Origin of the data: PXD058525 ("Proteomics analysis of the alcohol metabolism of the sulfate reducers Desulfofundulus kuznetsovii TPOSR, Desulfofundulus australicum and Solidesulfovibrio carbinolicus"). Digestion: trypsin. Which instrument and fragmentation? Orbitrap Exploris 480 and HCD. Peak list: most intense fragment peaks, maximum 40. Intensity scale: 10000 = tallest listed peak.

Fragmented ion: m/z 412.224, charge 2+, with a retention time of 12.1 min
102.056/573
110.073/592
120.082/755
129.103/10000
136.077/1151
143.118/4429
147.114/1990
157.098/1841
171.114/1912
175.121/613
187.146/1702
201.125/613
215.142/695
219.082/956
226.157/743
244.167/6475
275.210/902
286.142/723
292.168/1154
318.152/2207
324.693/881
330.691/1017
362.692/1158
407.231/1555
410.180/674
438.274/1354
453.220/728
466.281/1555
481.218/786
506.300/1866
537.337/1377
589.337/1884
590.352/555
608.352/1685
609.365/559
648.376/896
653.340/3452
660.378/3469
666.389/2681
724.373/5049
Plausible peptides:
1. VAM(ox)VYPK: firm
Mods: oxidation on M3
Monoisotopic mass: 822.4310 Da
Share of listed intensity explained: 69%
From protein: Disulfide reductase (C3Y92_00565, A0A4P6HJ47)
Location: 459-465
Observed mass: 822.433 Da
Assigned peaks:
y1-H2O 129.103
y2 244.167
y6 724.373
a2 143.118
y6-CH4SO 660.378
y5 653.340
b3 318.152
y1 147.114
b2 171.114
y5-CH4SO 589.337
y4 506.300
y3 407.231
y6(2+) 362.692
imm Y 136.077
y6-CH4SO(2+) 330.691
int. AM(ox) 219.082
int. AM(ox)VY 481.218
y2-H2O 226.157
int. M(ox)VY 410.180